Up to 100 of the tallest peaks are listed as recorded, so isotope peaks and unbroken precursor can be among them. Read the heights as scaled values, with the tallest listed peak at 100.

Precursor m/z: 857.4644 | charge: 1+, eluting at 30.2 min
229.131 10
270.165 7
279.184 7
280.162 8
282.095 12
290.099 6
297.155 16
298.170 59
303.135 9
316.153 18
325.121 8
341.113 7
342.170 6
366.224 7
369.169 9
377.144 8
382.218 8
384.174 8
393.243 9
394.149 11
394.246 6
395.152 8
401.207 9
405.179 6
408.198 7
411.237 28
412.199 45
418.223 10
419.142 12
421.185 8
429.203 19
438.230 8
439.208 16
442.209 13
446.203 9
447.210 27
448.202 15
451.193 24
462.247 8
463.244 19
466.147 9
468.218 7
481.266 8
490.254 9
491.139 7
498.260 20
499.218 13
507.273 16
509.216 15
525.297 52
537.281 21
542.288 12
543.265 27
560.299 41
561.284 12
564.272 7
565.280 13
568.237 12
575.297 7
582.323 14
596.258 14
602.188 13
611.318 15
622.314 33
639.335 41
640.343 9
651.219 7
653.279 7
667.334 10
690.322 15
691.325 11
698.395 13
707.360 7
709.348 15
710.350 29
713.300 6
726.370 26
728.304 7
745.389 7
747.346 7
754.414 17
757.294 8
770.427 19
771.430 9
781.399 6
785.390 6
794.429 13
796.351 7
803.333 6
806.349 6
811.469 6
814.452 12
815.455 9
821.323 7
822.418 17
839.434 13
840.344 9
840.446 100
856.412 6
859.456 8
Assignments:
447.21: y(5)+
560.30: y(6)+
770.43: y(8)+
298.17: b(3)+
525.30: b(5)+
582.32: b(6)+
639.34: b(7)+
726.37: b(8)+
429.20: y(5)-H2O+
542.29: y(6)-H2O+
543.27: y(6)-NH3+
393.24: b(4)-H2O+
507.27: b(5)-H2O+
565.28: b(6)-NH3+
622.31: b(7)-NH3+
709.35: b(8)-NH3+
839.43: precursor-H2O+
840.45: precursor-NH3+
342.17: internal LNGG
640.34: b(7)+ isotope
771.43: y(8)+ isotope
Sequences that fit:
* SPILNGGSL - 0.70
* SPLNLNSI - 0.30
More than one peptide fits the precursor and some of the fragments.

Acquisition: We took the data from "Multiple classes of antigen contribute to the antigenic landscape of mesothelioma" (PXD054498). The sample was taken from Homo sapiens. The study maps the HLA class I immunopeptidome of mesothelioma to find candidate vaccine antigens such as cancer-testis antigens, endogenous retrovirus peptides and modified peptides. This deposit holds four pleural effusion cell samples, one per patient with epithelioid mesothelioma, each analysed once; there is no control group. The sample: material: pleural effusion cells; clinical group: epithelioid malignant pleural mesothelioma; extract: HLA class I peptides (W6/32 immunoprecipitation). There was no protease digestion in this experiment. MS instrument: Bruker Daltonics timsTOF series.